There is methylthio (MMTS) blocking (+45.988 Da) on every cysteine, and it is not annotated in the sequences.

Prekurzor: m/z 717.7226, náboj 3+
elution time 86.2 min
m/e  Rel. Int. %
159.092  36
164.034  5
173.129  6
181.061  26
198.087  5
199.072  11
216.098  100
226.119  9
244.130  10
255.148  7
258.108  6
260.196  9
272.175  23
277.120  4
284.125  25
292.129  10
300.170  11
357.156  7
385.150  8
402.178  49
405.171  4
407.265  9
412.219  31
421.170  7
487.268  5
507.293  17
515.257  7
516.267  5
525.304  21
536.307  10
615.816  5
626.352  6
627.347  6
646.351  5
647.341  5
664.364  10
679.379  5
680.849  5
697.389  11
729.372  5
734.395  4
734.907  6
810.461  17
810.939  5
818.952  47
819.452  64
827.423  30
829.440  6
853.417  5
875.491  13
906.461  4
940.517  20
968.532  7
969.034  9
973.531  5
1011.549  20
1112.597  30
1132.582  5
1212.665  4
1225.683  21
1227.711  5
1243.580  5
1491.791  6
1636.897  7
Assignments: imm. W = 159.092; b2-H2O+ = 198.087; b2-NH3+ = 199.072; b2+ = 216.098; DK internal = 244.130; QE internal = 258.108; y2+ = 260.196; WL-CO internal = 272.175; EF internal = 277.120; PAD internal = 284.125; YQ internal = 292.129; WL internal = 300.170; b3-NH3+ = 385.150; b3+ = 402.178; y3+ = 407.265; PADK internal = 412.219; YQE internal = 421.170; a4+ = 487.268; b4+ = 515.257; PADKL internal = 525.304; y4+ = 536.307; PADKLT internal = 626.352; y5-H2O+ = 646.351; y5-NH3+ = 647.341; y5+ = 664.364; y12++ = 734.907; y14++ = 818.952; y14++ isotope = 819.452; y6+ = 827.423; y15++ = 875.491; y7+ = 940.517; y16++ = 968.532; y16++ isotope = 969.034; y8+ = 1011.549; y9+ = 1112.597; y10+ = 1225.683; y14+ = 1636.897
Rank 1: SQWLPADKLTALYQEFIK
Confidence: confident, 99%
PTMs: none | Elemental formula: C102H155N23O28 | Error: +2.2 ppm | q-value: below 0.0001 | Precursor neutral mass: 2150.146 Da | Order not shown by the fragments: S1-Q2, P5-A6, D7-K8, I17-K18

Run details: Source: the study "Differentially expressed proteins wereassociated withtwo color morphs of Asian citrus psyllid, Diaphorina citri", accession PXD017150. Organism: Diaphorina citri. Protease used: trypsin. The spectra were recorded on Q Exactive.